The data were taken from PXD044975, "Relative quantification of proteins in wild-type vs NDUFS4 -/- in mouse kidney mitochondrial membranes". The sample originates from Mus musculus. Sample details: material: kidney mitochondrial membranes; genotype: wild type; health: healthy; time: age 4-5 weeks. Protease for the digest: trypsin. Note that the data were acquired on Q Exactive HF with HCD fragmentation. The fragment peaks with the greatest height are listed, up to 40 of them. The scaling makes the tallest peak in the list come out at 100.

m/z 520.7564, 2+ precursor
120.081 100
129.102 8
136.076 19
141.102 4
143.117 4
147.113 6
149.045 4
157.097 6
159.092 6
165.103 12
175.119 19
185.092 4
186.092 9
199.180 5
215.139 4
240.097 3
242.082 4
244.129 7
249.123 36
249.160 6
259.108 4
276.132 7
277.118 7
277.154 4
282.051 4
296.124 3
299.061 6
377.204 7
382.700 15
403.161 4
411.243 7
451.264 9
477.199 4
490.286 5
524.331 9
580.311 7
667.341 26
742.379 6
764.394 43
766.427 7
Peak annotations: 175.119 [y1], 451.264 [y3], 580.311 [y4], 667.341 [y5], 764.394 [y6], 382.700 [y6^2+], 277.118 [b2], 259.108 [b2-H2O], 249.123 [a2], 157.097 [PS-CO internal], 185.092 [PS internal], 249.160 [YI-CO internal], 277.154 [YI internal], 477.199 [PSEY internal], 120.081 [imm. F], 136.076 [imm. Y]
Suggested sequence: FEPSEYIR
Confidence in the match: 99%
Modifications: none | Elemental formula: C48H69N11O15 | Precursor error: +0.8 ppm | Cleavages seen: 5 of 7 | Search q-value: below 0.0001 | Protein: Aconitate hydratase, mitochondrial (Aco2, Q99KI0) | Location: 37-44